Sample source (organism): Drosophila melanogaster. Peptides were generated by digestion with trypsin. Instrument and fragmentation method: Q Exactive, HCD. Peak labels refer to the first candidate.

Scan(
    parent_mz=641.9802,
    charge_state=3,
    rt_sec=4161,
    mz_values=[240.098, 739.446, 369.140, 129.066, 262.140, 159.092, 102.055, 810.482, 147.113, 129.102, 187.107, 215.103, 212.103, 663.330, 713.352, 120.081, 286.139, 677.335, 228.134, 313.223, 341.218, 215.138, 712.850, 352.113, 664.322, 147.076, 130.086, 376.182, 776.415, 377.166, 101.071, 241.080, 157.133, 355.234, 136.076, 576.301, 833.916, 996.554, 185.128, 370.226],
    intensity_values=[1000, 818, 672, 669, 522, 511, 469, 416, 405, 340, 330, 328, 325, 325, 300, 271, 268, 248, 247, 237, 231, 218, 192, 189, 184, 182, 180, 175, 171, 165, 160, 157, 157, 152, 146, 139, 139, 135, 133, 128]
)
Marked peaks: 147.113 y1, 262.140 y2, 376.182 y3, 576.301 y5, 663.330 y6, 776.415 y7, 677.335 y12++, 712.850 y13++, 833.916 y15++, 129.102 y1-H2O, 130.086 y1-NH3, 240.098 b2-H2O, 241.080 b2-NH3, 369.140 b3-H2O, 102.055 a1, 101.071 Q immonium, 713.352 y13++ M+1
Interpretation: EQELAALNQELSSLNDK + a sodium ion in place of a proton (+21.982 Da) (site open)
Certainty: 90%
Other possibilities: none in contention
Source protein: Aluminum tubes, isoform G (alt, Q960Y8); Location: 403-419; Species: Drosophila melanogaster; Neutral mass: 1922.919 Da